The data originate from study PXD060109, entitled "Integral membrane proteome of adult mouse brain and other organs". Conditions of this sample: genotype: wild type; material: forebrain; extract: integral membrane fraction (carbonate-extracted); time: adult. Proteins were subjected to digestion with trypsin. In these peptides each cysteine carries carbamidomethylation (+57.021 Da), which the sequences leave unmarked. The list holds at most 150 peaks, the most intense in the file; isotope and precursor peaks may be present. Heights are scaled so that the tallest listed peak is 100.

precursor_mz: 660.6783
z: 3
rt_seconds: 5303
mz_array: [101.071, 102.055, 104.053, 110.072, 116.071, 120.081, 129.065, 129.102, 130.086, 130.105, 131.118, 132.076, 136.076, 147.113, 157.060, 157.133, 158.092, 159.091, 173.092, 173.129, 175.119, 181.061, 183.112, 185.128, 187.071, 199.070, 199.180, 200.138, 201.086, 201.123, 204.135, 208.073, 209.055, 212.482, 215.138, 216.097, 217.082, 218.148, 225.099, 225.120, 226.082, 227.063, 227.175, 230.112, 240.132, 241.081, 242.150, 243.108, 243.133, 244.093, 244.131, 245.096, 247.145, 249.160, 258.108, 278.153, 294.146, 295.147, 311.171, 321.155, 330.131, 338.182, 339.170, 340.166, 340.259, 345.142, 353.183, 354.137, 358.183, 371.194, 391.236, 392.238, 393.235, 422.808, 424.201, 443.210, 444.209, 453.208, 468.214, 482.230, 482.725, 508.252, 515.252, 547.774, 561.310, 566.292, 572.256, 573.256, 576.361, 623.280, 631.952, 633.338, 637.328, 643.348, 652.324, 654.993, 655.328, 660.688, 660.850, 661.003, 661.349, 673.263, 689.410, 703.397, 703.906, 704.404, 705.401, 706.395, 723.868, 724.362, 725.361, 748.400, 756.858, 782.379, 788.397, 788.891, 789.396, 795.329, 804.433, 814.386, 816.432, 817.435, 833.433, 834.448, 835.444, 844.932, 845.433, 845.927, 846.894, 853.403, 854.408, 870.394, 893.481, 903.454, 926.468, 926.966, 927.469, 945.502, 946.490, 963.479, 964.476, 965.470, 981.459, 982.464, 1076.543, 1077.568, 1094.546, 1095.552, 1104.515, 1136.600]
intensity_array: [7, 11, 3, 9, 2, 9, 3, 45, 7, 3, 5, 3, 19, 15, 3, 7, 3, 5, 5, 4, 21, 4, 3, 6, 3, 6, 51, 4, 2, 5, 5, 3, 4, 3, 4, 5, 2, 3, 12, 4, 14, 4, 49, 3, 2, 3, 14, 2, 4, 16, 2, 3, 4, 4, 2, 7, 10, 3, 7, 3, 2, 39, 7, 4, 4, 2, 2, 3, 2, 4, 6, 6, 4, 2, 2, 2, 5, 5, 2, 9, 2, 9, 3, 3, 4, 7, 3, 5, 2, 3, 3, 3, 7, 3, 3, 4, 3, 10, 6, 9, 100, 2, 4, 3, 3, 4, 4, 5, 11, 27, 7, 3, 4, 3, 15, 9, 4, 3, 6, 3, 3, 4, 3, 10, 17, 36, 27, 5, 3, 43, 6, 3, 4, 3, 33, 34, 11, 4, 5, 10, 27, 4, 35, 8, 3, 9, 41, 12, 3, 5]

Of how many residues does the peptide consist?
Residue count: 17.

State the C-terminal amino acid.
Arginine, i.e. R.

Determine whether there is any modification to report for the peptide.
No modifications to list.

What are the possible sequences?
1. KYLESVRPVLGDDAFDR (99%)

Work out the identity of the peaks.
ion	m/z
y1	175.119
y4	508.252
y5	623.280
y7	795.329
y10	1104.515
y13(2+)	723.868
y14(2+)	788.397
y15(2+)	844.932
y16(2+)	926.468
b5(2+)	311.171
b16(2+)	903.454
y1-NH3	158.092
parent-NH3(3+)	654.993
immonium E	102.055
immonium F	120.081
immonium Y	136.076
parent-NH3(3+) 13C	655.328
y15(2+) 13C	845.433
y15(2+) 13C2	845.927
y16(2+) 13C	926.966
y16(2+) 13C2	927.469

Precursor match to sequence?
Theoretical m/z 660.6777; mass error +0.9 ppm.

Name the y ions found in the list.
y1, y4, y5, y7, y10, y13, y14, y15 and y16.